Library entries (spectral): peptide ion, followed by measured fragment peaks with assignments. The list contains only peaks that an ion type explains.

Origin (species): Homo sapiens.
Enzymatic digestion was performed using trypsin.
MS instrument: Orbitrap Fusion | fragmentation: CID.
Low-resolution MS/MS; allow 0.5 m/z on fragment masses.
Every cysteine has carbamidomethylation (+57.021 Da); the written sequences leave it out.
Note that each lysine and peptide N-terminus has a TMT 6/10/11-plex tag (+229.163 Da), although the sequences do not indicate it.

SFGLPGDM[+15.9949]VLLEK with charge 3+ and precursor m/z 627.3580
(688.31,100%) = b11++
(505.20,82%) = y2
(618.33,73%) = y3
(631.81,70%) = b10++
(376.20,69%) = y1
(575.32,57%) = y8++ or b9++
(634.35,45%) = b4
(752.78,42%) = b12++
(525.86,29%) = b8++
(731.46,23%) = y4
(615.25,20%) = y9-NH3++ or y9-H2O++
(506.15,19%) = y2 isotope
(621.32,15%) = p-H2O+++
(377.18,9%) = y1 isotope
(732.42,8%) = y4 isotope
(635.36,8%) = b4 isotope
(619.34,7%) = y3 isotope
(1050.39,7%) = b8
(487.19,6%) = y2-H2O
Match probability: 0.85
Could also be: SFGLP[+15.9949]GDMVLLEK, probability 0.10

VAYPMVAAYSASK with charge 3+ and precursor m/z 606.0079
(668.44,100%) = b11-H2O++
(720.96,94%) = b12++
(463.32,47%) = y2
(641.93,36%) = b10++
(677.41,36%) = b11++
(376.24,35%) = y1
(600.06,33%) = p-H2O+++
(598.42,30%) = b9++
(516.67,29%) = b8++
(621.34,16%) = y4
(534.30,14%) = y3
(481.40,13%) = b7++
(632.94,12%) = b10-H2O++
(445.71,7%) = b6++
(784.36,6%) = y5
(464.32,5%) = y2 isotope
(377.18,4%) = y1 isotope
(622.25,4%) = y4 isotope
(1032.48,4%) = b8
(791.35,3%) = b5
(890.45,2%) = b6
Match probability: 0.99

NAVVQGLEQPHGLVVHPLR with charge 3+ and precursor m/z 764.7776
(1124.61,100%) = y10
(1168.62,91%) = b9
(890.51,89%) = y8
(702.19,84%) = b11++
(954.59,81%) = b16++
(886.13,66%) = b15++
(836.49,63%) = b14++
(514.32,62%) = b3 or y9++
(1040.55,61%) = b8
(798.43,52%) = b6
(385.20,52%) = y3
(522.23,51%) = y4
(741.46,45%) = b5
(720.48,44%) = y6
(786.93,44%) = b13++
(1059.69,44%) = b18++
(562.90,41%) = y10++
(621.36,40%) = y5
(1125.55,39%) = y10 isotope
(759.04,34%) = p-H2O+++
(730.37,34%) = b12++
(776.33,32%) = y14++
(613.34,32%) = b4
(911.45,28%) = b7
(747.84,24%) = y13++
(1027.57,22%) = y9
(891.53,22%) = y8 isotope
(1041.58,20%) = b8 isotope
(1169.59,17%) = b9 isotope
(721.51,17%) = y6 isotope
(799.44,17%) = b6 isotope
Match probability: 0.99

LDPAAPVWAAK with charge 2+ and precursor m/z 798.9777
(1139.59,100%) = y9
(458.23,75%) = b2
(900.52,28%) = y6
(697.37,17%) = b5
(1140.55,13%) = y9 isotope
(376.27,11%) = y1
(790.01,11%) = p-H2O++
(1254.70,9%) = y10
(343.25,8%) = b1
(537.23,8%) = b3-H2O
(704.36,7%) = y4
(447.30,7%) = y2
(1221.63,6%) = b10
(518.29,6%) = y3
(1079.57,6%) = b8
(971.57,5%) = y7
(893.39,5%) = b7
(1150.60,4%) = b9
(1080.56,4%) = b8 isotope
(459.23,4%) = b2 isotope
(669.33,3%) = a5
(626.33,3%) = b4
(315.14,3%) = a1
(901.43,3%) = y6 isotope
(894.59,2%) = b7 isotope
Match probability: 0.99

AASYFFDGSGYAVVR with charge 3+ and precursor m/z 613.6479
(607.59,100%) = p-H2O+++
(588.32,54%) = b9++
(664.34,48%) = y6
(783.48,43%) = b13++
(733.96,36%) = b12++
(769.35,34%) = b5
(376.26,29%) = y7++
(698.35,29%) = b11++
(444.29,24%) = y4
(544.76,23%) = b8++
(622.32,19%) = b4
(808.38,18%) = y8
(274.13,15%) = y2
(923.44,13%) = y9
(373.23,13%) = y3
(770.32,13%) = b5 isotope
(774.40,12%) = b13-H2O++
(751.32,11%) = y7
(535.78,11%) = y10++ or b8-H2O++
(916.32,8%) = b6
(462.26,7%) = y9++
(665.44,7%) = y6 isotope
Match probability: 0.99